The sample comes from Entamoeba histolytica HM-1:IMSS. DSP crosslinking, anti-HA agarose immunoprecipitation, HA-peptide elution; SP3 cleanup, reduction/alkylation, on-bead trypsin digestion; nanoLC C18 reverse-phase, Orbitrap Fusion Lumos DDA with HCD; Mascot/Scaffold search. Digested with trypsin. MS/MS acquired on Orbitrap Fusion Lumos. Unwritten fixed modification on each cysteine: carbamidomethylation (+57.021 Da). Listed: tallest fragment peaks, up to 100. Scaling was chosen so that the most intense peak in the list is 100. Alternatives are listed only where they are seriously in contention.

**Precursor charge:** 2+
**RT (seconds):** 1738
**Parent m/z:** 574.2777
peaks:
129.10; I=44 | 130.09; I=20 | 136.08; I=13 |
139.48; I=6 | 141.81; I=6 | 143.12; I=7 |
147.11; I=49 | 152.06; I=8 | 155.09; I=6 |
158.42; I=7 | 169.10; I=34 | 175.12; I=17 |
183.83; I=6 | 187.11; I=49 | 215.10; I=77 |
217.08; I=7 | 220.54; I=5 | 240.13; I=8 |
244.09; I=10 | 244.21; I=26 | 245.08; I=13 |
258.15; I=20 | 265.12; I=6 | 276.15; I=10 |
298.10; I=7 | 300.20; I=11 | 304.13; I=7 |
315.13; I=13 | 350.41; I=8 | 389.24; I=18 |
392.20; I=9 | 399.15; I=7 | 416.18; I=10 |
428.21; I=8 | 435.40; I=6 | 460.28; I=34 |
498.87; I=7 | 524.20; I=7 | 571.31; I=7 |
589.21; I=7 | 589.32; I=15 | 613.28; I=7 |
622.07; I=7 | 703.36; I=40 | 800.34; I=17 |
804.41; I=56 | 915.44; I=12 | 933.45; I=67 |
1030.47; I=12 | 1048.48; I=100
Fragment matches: {"y1 +K": 147.11, "y2 +E": 276.15, "y3 +L": 389.24, "y4 +A": 460.28, "y5 +E": 589.32, "y6 +N": 703.36, "y7 +T": 804.41, "y8 +E": 933.45, "y9 +D": 1048.48, "b2 +VD": 215.10, "y1-H2O": 129.10, "y1-NH3": 130.09, "y2-H2O": 258.15, "y5-H2O": 571.31, "y8-H2O": 915.44, "y9-H2O": 1030.47, "a2": 187.11, "int DE-CO": 217.08, "int NE": 244.09, "int DE": 245.08, "int NEA": 315.13, "int TNEA": 416.18, "int NEAL": 428.21}
Proposed peptides:
* VDETNEALEK (almost certain, 99%)
Modifications: none
Share of listed intensity explained: 73%
Protein: DNA double-strand break repair Rad50 ATPase (EHI_022130, C4MAT9)
Location: 195-204
Precursor neutral mass: 1146.541 Da